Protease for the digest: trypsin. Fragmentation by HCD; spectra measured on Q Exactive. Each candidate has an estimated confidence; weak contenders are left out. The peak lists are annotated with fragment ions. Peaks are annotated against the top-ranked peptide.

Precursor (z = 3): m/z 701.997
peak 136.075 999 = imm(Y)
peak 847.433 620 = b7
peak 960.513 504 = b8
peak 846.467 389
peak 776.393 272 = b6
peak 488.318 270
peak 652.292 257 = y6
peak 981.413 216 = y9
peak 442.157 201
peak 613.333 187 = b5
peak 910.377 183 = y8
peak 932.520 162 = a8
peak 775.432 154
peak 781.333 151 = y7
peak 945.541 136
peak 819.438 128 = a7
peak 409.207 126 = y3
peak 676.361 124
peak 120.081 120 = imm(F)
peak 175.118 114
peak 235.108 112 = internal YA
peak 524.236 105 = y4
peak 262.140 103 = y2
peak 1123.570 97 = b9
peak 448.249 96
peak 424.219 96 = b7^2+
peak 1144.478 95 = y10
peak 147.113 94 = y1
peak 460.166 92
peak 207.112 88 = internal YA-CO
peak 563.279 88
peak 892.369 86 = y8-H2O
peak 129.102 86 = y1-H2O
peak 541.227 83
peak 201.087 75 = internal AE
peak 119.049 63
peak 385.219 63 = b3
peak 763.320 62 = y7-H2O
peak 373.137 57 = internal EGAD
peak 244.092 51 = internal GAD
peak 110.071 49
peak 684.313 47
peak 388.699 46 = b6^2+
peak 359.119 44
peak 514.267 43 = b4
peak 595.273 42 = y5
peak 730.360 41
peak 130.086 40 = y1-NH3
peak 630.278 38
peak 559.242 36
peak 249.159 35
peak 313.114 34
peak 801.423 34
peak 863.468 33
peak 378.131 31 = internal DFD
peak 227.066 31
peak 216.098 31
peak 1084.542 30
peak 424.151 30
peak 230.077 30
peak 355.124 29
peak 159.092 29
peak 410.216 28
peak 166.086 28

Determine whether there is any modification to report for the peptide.
None.

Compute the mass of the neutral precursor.
The m/z less the proton mass (1.00728), all multiplied by 3, is 2102.969 Da.

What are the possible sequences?
1. RLDEVYALYAEEGADFDK (confidence 90%)

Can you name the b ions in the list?
b3, b4, b5, b6, b7, b8 and b9.

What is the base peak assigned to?
m/z: 136.075 | Ion: imm(Y) | Description: the immonium ion of tyrosine